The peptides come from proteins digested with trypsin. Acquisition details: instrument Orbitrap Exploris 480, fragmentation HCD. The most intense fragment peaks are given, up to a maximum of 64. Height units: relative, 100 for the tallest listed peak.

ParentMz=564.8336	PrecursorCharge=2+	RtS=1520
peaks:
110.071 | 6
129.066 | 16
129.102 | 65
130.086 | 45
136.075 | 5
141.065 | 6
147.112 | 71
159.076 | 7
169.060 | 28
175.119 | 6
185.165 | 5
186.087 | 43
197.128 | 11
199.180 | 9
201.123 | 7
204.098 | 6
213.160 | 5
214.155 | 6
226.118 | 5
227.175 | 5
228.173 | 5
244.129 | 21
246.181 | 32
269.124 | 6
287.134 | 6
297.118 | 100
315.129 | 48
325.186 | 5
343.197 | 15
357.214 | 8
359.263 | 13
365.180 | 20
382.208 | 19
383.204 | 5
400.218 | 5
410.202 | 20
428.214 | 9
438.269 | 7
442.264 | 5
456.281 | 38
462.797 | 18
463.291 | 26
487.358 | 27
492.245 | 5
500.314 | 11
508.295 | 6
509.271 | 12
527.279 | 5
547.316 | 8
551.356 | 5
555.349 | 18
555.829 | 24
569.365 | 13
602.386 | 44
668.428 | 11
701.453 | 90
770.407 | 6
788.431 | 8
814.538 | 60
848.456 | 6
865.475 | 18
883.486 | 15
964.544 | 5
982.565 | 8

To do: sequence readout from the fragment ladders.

For the precursor at m/z 564.8336 in charge state 2+, the neutral mass is 1127.653 Da.

Here is the y series, read from the C-terminus and starting from water plus a proton (19.018):
y1 147.112: +128.094 = K
y2 246.181: +99.069 = V
y3 359.263: +113.082 = L/I
y4 487.358: +128.095 = K
y5 602.386: +115.028 = D
y6 701.453: +99.067 = V
y7 814.538: +113.085 = L/I
End of the y ladder to MH+: 314.12 = a gap that could be Q + W

b series, read from the N-terminus, starting from a proton (1.007):
b ion 315.129: +314.122 = a gap that could be Q + W
b ion 428.214: +113.085 = L/I
b ion 527.279: +99.065 = V
b ion 770.407: +243.128 = a gap that could be D + K, or R + S
b ion 883.486: +113.079 = L/I
From the final b ion to the full peptide (MH+, water subtracted): 227.16 = a gap that could be K + V

Putting the steps together: <314.122>LVDKLVK. This is not a full sequence. Mass does not tell L from I, so L stands for either.

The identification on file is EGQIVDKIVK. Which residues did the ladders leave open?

Gap 314.122 -> EGQ (314.123)
Its calculated mass is 1127.655 Da, and the precursor gives 1127.653.

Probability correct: 0.99
Fragment annotation: 129.102: y(1)-18; 130.086: y(1)-17; 147.112: y(1); 159.076: a(2); 169.060: b(2)-18; 185.165: int. IV-28; 186.087: int. GQ; 213.160: int. IV; 244.129: int. DK; 246.181: y(2); 287.134: a(3); 297.118: b(3)-18; 315.129: b(3); 343.197: int. VDK; 357.214: int. DKI; 359.263: y(3); 400.218: a(4); 410.202: b(4)-18; 428.214: b(4); 456.281: int. IVDK; 462.797: y(8)-18(2+); 463.291: y(8)-17(2+); 487.358: y(4); 500.314: y(9)(2+); 509.271: b(5)-18; 527.279: b(5); 555.829: parent-18(2+); 602.386: y(5); 701.453: y(6); 770.407: b(7); 814.538: y(7); 865.475: b(8)-18; 883.486: b(8); 964.544: b(9)-18